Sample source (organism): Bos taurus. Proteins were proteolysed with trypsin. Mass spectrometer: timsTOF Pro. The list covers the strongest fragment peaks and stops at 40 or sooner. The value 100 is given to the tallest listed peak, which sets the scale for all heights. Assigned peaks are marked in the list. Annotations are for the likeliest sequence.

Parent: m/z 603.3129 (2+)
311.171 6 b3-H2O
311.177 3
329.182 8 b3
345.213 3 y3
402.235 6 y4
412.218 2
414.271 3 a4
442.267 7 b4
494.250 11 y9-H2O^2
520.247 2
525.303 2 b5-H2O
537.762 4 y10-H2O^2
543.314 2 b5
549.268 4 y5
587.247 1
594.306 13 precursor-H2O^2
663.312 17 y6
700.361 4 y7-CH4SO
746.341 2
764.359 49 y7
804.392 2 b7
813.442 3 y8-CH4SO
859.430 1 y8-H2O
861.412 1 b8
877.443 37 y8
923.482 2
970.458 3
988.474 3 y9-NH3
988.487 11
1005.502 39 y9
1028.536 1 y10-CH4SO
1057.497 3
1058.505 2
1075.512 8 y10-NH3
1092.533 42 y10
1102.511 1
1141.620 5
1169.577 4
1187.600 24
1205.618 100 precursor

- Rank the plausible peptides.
  ISQLTNM(+15.99)GPTK
Confidence in the match: 99%
Close rivals: none close

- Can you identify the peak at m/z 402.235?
  The ion y4 gives the peak at m/z 402.235; it corresponds to the last 4 residues (GPTK), charge 1+.

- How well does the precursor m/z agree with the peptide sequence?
  The error is -0.8 ppm relative to the theoretical m/z of 603.3134.